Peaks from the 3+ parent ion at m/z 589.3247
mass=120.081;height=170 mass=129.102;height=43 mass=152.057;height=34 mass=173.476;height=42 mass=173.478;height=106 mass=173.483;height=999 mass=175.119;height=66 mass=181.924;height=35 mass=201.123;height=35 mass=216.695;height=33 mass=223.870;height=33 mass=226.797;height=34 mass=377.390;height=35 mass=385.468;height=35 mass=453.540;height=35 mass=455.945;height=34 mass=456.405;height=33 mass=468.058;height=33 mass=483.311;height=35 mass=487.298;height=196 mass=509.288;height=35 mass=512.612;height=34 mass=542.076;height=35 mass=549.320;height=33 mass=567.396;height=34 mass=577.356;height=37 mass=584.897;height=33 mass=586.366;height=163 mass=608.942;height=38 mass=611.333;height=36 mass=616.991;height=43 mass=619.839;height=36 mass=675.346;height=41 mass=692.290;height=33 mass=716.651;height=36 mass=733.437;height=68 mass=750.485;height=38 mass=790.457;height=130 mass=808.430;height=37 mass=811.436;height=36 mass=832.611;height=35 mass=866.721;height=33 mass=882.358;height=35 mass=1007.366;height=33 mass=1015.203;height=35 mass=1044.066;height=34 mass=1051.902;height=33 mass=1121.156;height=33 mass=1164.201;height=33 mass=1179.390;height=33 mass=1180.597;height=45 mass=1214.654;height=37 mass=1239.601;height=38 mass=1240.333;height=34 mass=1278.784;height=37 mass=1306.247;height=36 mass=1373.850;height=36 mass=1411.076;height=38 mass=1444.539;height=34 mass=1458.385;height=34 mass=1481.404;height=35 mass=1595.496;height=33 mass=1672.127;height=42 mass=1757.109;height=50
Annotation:
- y1 +R, 175.119
- y4 +QLA, 487.298
- y5 +V, 586.366
- y6 +F, 733.437
- y7 +G, 790.457
- b11, 1180.597
- b8-H2O, 811.436
- imm F, 120.081
Top hit: IKDLNSGTFGFVQLAR
Conf.: strong
Formula: C80H128N22O23
Theoretical neutral mass: 1764.9523 Da
Explained intensity: 22%
Bonds covered: 5 of 15
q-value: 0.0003
Protein match: Sulfur stress regulator (Sac3, Q9ZSM9)
Organism: Chlamydomonas reinhardtii
Measured neutral mass: 1764.952 Da
Order not fixed by the main ion series: I1-F9, Q13-A15

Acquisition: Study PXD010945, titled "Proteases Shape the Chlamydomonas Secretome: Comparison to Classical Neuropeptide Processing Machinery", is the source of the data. The sample under study is from Chlamydomonas reinhardtii. Conditions of this sample: material: soluble secretome of mating gametes; extract: SDS-PAGE gel slice, tryptic digest. Digestion: trypsin. MS2 spectra: HCD, acquired on Orbitrap Fusion.